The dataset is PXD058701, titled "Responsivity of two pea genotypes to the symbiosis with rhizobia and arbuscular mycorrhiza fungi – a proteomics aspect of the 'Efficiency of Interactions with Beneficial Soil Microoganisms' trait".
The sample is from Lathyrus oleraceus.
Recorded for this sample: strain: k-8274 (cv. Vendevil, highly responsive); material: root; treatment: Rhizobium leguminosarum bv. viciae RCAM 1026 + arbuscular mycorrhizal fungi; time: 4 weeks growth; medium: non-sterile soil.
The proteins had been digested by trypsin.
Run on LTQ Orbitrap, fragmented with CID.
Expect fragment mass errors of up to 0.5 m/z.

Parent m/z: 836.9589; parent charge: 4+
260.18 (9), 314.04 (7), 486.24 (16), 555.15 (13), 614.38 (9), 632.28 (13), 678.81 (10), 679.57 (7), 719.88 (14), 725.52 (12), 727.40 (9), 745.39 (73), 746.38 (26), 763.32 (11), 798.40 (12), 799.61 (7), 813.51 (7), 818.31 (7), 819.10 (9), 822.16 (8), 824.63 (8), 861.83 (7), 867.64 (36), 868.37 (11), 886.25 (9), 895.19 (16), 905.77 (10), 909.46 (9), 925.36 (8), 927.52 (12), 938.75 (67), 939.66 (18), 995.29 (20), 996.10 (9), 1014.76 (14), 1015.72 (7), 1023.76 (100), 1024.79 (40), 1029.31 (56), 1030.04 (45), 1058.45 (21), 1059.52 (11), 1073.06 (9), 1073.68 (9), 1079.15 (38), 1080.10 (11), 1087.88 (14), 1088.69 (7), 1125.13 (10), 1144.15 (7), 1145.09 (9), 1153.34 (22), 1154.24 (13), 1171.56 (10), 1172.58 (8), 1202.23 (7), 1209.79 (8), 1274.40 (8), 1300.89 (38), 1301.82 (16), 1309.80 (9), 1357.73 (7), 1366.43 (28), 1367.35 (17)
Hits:
1) KGVEAFIPTDLQGLSEYEQKALEALKPELK 99%
Theoretical neutral mass: 3343.7915 Da
Mass error: +4.5 ppm
Matched intensity: 63%
Backbone bonds with an ion: 16 of 29
Residues the ladder does not order: G2-F6, P8-D10, E16-A21, P27-E28, L29-K30
Peak annotations:
ion	m/z
y2	260.18
y4	486.24
y5	614.38
b6	632.28
b13^2+	678.81
y19^3+	725.52
y6	727.40
b7	745.39
b7 isotope	746.38
y7	798.40
y23^3+	867.64
y15^2+	895.19
y8-H2O	909.46
b17^2+ or b9-H2O	925.36
y8	927.52
y16^2+	938.75
y17^2+	995.29
y18^2+	1023.76
b28^3+	1029.31
b10	1058.45
b10 isotope	1059.52
y29^3+	1073.06
y19^2+	1087.88
b21^2+	1153.34
b11	1171.56
b11 isotope	1172.58
b22^2+	1209.79
b23^2+	1274.40
y23^2+	1300.89
b24^2+	1309.80
b25^2+	1366.43